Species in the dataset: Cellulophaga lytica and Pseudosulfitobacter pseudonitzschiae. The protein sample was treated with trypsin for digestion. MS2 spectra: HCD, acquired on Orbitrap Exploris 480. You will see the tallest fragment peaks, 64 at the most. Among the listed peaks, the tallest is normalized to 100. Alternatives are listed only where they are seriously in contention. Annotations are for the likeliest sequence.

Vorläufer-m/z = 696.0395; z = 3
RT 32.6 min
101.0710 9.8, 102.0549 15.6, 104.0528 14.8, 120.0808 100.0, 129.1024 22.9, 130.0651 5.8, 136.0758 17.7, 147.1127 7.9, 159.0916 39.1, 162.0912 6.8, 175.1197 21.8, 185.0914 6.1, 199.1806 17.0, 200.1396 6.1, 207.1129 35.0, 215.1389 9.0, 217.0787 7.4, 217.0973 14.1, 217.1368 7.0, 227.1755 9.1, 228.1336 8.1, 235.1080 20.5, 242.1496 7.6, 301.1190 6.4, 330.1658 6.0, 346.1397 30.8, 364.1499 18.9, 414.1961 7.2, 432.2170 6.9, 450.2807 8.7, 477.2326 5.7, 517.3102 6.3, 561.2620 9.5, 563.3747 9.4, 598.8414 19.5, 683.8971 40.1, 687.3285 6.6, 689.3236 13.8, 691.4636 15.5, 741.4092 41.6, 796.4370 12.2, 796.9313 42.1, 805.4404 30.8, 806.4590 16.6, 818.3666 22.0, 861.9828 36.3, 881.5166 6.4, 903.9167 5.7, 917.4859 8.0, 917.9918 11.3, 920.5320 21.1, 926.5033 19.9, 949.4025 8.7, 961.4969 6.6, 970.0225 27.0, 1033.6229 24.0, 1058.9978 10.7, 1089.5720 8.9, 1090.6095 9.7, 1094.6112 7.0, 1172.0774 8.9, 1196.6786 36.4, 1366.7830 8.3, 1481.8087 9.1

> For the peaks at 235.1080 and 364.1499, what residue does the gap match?
Observed 129.0419, residue mass 129.0426, matched to glutamate (E).

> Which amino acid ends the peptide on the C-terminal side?
Arginine, i.e. R.

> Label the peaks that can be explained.
175.1197 → y1
450.2807 → y3
563.3747 → y4
691.4636 → y5
920.5320 → y7
1033.6229 → y8
517.3102 → y8++
1196.6786 → y9
598.8414 → y9++
1366.7830 → y11
683.8971 → y11++
1481.8087 → y12
741.4092 → y12++
805.4404 → y13++
861.9828 → y14++
926.5033 → y15++
970.0225 → y16++
235.1080 → b2
364.1499 → b3
477.2326 → b4
796.4370 → y13-H2O++
796.9313 → y13-NH3++
917.4859 → y15-H2O++
917.9918 → y15-NH3++
961.4969 → y16-NH3++
217.0973 → b2-H2O
346.1397 → b3-H2O
207.1129 → a2
200.1396 → internal LN-CO
228.1336 → internal LN
242.1496 → internal LQ
330.1658 → internal SEL
414.1961 → internal LQDG
101.0710 → imm(Q)
102.0549 → imm(E)
120.0808 → imm(F)
136.0758 → imm(Y)

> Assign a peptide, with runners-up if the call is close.
FSELQDGIYLNDKLFKR
Probability: 99%
Alternatives: none in contention